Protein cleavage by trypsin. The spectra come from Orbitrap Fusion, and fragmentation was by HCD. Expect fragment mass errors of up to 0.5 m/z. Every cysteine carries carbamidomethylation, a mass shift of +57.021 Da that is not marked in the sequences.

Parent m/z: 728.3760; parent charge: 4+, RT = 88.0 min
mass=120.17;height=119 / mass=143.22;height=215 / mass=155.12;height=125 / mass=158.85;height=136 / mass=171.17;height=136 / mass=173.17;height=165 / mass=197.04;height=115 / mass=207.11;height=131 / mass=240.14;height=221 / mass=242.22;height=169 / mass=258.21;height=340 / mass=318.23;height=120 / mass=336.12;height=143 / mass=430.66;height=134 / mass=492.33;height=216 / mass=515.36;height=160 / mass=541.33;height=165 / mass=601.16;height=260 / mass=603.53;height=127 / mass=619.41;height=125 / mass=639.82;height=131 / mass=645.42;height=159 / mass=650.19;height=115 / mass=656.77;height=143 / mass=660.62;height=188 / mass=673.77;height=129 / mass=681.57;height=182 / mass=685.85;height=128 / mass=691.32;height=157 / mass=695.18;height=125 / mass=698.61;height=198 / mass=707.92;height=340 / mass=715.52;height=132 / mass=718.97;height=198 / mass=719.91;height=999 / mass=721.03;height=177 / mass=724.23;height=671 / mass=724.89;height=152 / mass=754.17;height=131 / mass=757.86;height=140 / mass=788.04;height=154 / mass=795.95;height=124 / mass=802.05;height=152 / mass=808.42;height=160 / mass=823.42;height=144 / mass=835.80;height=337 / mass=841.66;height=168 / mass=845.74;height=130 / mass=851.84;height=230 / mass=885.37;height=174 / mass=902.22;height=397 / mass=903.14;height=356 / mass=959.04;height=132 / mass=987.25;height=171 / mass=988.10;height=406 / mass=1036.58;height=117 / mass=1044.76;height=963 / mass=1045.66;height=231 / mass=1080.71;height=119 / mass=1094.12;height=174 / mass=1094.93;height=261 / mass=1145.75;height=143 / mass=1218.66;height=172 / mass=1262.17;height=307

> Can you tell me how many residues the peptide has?
It has 28 residues.

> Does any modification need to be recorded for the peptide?
No, there is none to report.

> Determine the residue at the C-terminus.
Arginine (R).

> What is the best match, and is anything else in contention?
ASVMSFTVDGLTNEAVAHHLDSLGIAVR (0.99)

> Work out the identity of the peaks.
y3++ (173.17); y5 (515.36); y7 (715.52); y10 (1080.71); y16++ (851.84); y17++ (902.22); y19++ (987.25); y20++ (1044.76); y21++ (1094.12); y24+++ (841.66); y25+++ (885.37); b3 (258.21); b8 (823.42); b3-H2O (240.14); imm(F) (120.17)